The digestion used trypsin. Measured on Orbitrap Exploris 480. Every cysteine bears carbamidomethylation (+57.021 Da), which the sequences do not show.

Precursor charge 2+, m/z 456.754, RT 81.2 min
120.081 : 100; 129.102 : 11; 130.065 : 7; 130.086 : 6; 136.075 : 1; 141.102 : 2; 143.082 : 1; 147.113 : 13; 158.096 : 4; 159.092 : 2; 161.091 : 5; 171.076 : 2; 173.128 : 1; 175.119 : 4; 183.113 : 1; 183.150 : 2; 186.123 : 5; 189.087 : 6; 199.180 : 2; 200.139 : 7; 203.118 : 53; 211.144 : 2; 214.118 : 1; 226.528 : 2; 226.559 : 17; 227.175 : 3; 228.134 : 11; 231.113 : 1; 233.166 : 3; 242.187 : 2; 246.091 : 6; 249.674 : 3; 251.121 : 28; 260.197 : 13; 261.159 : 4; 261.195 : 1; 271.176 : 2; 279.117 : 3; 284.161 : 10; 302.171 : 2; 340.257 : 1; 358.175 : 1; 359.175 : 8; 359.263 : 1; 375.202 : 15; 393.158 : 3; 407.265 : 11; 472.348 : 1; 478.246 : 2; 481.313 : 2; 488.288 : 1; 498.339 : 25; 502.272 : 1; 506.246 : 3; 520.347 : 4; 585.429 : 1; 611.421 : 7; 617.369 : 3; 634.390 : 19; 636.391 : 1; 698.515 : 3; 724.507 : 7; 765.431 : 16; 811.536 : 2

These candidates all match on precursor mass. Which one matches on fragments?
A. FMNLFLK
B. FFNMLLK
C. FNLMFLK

A.

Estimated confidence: 0.99
Fragment ions:
147.11 → y1 +K
260.20 → y2 +L
407.27 → y3 +F
520.35 → y4 +L
634.39 → y5 +N
765.43 → y6 +M
279.12 → b2 +FM
393.16 → b3 +N
506.25 → b4 +L
129.10 → y1-H2O
130.09 → y1-NH3
242.19 → y2-H2O
617.37 → y5-NH3
251.12 → a2
478.25 → a4
200.14 → internal NL-CO
228.13 → internal NL
233.17 → internal LF-CO
246.09 → internal MN
261.16 → internal LF
359.18 → internal MNL
375.20 → internal NLF
488.29 → internal NLFL
120.08 → imm F
Further peaks fit a co-eluting peptide: TSLLPLLR/2 at m/z 456.80, with y1 175.12, b2 189.09, b3 302.17, y4 498.34, y5 611.42, y6 724.51, y7 811.54